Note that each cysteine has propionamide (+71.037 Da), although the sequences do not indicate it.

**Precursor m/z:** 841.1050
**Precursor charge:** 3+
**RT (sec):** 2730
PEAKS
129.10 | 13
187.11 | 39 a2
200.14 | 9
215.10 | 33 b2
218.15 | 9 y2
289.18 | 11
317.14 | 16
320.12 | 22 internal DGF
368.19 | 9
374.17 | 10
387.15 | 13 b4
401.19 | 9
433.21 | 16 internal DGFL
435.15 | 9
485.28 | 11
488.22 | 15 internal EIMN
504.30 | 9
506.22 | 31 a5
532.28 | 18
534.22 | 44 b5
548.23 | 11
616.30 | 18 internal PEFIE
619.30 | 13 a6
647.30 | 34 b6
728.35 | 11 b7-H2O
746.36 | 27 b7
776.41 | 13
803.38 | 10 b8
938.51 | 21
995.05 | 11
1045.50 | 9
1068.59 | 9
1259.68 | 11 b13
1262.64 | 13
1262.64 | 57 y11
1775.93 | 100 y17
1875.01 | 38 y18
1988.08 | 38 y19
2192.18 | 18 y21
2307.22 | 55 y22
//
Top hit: DVDGFLVGGASLKPEFIEIMNAKA
Confidence: 90%
Modified residues: none
Calculated mass: 2520.2934 Da
Precursor error: -0.1 ppm
Share of listed intensity explained: 76%
Bond coverage: 9 of 23
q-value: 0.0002
From protein: Triosephosphate isomerase (tpi1b, A0A8P4KHR7)
Precursor neutral mass: 2520.293 Da
Stretches of unproven order: D1-V2, G9-K13, P14-A22, K23-A24

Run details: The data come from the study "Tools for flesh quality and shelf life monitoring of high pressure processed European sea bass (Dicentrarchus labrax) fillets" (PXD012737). The sample comes from Dicentrarchus labrax. Conditions of this sample: run type: pooled QC. The digesting enzyme was trypsin. The mass spectrometer used for acquisition was TripleTOF 5600.